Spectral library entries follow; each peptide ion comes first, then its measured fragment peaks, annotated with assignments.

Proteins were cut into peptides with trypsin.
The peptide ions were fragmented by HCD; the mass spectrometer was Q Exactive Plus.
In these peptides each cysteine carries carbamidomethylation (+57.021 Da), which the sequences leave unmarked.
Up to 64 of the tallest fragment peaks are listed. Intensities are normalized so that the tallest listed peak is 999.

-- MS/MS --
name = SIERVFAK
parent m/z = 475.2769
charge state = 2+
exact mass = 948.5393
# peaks
• 70.066|254
• 70.464|187
• 72.081|310 "Imm-V"
• 74.061|72
• 84.045|98 "Imm-E-H2O"
• 84.076|29
• 84.081|717 "Imm-K-NH3"
• 86.097|830 "Imm-L/I"
• 87.056|48
• 97.663|65
• 101.071|57
• 101.107|48 "Imm-K"
• 102.055|107 "Imm-E"
• 110.072|151
• 112.087|42 "Imm-R-NH3"
• 115.086|40
• 120.081|415 "Imm-F"
• 129.066|41
• 129.102|931 "y1-H2O"
• 130.065|31
• 130.086|652 "y1-NH3"
• 136.076|179
• 143.081|42
• 143.117|41
• 147.113|727 "y1"
• 157.133|46
• 173.128|999 "a2"
• 175.119|81
• 185.165|47
• 188.070|40
• 200.139|82 "y2-H2O"
• 201.123|222 "b2"
• 205.096|30
• 207.112|29
• 218.150|248 "y2"
• 221.128|56
• 260.195|32
• 284.170|30
• 352.708|135
• 365.217|50 "y3"
• 400.738|43
• 431.762|79 "y7++"
• 462.295|57
• 466.775|37
• 486.268|114 "b4"
• 487.262|48
• 557.337|52 "a5"
• 578.319|32
• 585.334|178 "b5"
• 590.309|36
• 598.831|65
• 603.327|44
• 620.390|76 "y5"
• 621.330|55
• 700.374|30
• 704.411|130 "a6"
• 716.396|43
• 731.421|113 "y6-H2O"
• 732.405|395 "b6"
• 749.429|400 "y6"
• 775.444|304 "a7"
• 803.440|396 "b7"
• 820.463|36
• 821.452|109
Confidence: high

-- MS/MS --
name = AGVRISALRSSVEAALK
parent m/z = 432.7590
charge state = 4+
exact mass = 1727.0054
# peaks
• 120.080|408
• 129.065|110 "b2"
• 129.102|999 "y1-H2O"
• 130.086|493 "y1-NH3"
• 136.075|129
• 143.117|93
• 147.112|710 "y1"
• 157.133|276
• 185.127|105
• 185.164|79
• 187.143|113
• 198.123|67
• 199.179|85
• 201.122|93
• 218.149|142
• 226.117|150
• 235.164|71
• 244.128|151
• 260.195|283 "y2"
• 283.138|76
• 301.150|126
• 327.716|232
• 331.232|113 "y3"
• 333.174|81
• 362.023|96
• 372.185|78
• 390.196|272
• 402.272|167 "y4"
• 485.271|74
• 503.279|172
• 514.303|70
• 531.311|125 "y5"
• 533.987|154 "y15+++"
• 535.823|214
• 540.818|69 "b11-H2O++"
• 541.314|105
• 546.991|69
• 549.821|319 "b11++"
• 552.993|747 "y16+++"
• 557.334|94
• 569.339|167
• 585.356|353
• 599.355|145 "b12++"
• 599.850|131
• 611.386|79
• 616.352|98 "y12++"
• 621.356|68
• 628.355|306
• 635.363|92
• 649.876|161
• 654.443|92
• 656.884|113
• 663.874|516 "b13++"
• 670.883|178
• 682.420|429
• 685.395|436
• 699.392|806 "b14++"
• 713.424|70
• 724.473|85
• 741.936|277 "y14-H2O++"
• 755.933|250
• 764.942|72
• 767.512|147
• 795.504|355
Confidence: high

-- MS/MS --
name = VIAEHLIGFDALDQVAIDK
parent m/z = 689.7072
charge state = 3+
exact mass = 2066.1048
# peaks
• 143.117|74 "internal IG-CO"
• 147.112|212 "y1"
• 157.132|152 "internal IA-CO"
• 159.075|59
• 171.111|93 "internal IG"
• 173.127|66
• 177.101|66 "internal GF-CO"
• 185.128|83 "internal IA"
• 185.164|505 "a2"
• 187.143|57
• 199.179|59
• 201.122|90 "internal LD-CO"
• 205.096|61 "internal GF"
• 213.158|174 "b2"
• 215.137|60
• 216.096|68 "internal DQ-CO"
• 228.133|121 "internal QV"
• 229.116|60 "internal LD"
• 244.091|200 "internal DQ"
• 262.138|265 "y2"
• 284.194|68 "b3"
• 320.122|93 "internal GFD"
• 327.201|59
• 338.143|148 "internal AEH"
• 343.159|125 "internal DQV"
• 375.222|167 "y3"
• 414.195|194 "internal DQVA"
• 446.258|310 "y4"
• 451.225|197 "internal IAEH"
• 527.276|101
• 545.326|243 "y5"
• 548.952|93
• 549.288|131
• 550.294|187 "b5"
• 564.311|190
• 600.840|60
• 621.332|74
• 635.385|85 "a6"
• 656.359|95 "y6-NH3"
• 663.378|338 "b6"
• 673.384|171 "y6"
• 677.399|57
• 768.399|64
• 771.386|85 "y7-NH3"
• 776.463|251 "b7"
• 786.403|77
• 788.408|999 "y7"
• 812.399|57
• 833.486|150 "b8"
• 883.422|284
• 887.493|65
• 901.493|275 "y8"
• 940.545|94
• 954.461|135
• 972.527|103 "y9"
• 980.553|91 "b9"
• 996.512|69
• 1053.521|65
• 1067.546|86
• 1087.554|73 "y10"
• 1095.575|278 "b10"
• 1109.603|69
• 1166.613|285 "b11"
• 1291.643|60 "y12"
Confidence: high

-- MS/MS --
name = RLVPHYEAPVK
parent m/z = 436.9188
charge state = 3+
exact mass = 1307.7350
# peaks
• 102.055|107 "Imm-E"
• 110.071|582 "Imm-H"
• 112.087|51 "Imm-R-NH3"
• 115.086|62
• 120.080|460
• 129.102|999 "y1-H2O"
• 130.086|685 "y1-NH3"
• 136.075|593 "Imm-Y"
• 143.117|181
• 147.112|685 "y1"
• 157.133|97
• 159.112|50
• 166.085|187
• 169.097|55 "internal AP"
• 169.133|134 "internal VP-CO"
• 171.112|102
• 173.128|89
• 175.118|143
• 185.127|51
• 185.164|84 "internal LV-CO"
• 187.143|61
• 197.127|69 "internal VP"
• 199.180|120
• 201.123|73
• 213.159|51 "internal LV"
• 215.138|57
• 244.084|55
• 244.164|63
• 246.179|69 "y2"
• 258.143|63
• 270.192|60 "b2"
• 276.152|72
• 288.191|229
• 293.112|60 "internal YE"
• 302.188|441 "b5++"
• 341.264|86 "a3"
• 343.234|171 "y3"
• 364.148|86 "internal YEA"
• 369.259|550 "b3"
• 369.723|54
• 383.720|132 "b6++"
• 391.179|77
• 414.271|106 "y4"
• 434.244|121
• 448.241|662 "b7++"
• 466.311|221 "b4"
• 474.755|77 "b8-H2O++"
• 477.775|152
• 483.759|767 "b8++"
• 490.248|68
• 505.272|51
• 532.284|105 "b9++"
• 541.823|106
• 543.314|84 "y5"
• 575.368|55
• 589.314|51
• 603.371|325 "b5"
• 690.365|63
• 702.407|51
• 706.375|155 "y6"
• 761.400|70
• 773.444|51
• 895.474|54 "b7"
• 966.512|97 "b8"
Confidence: high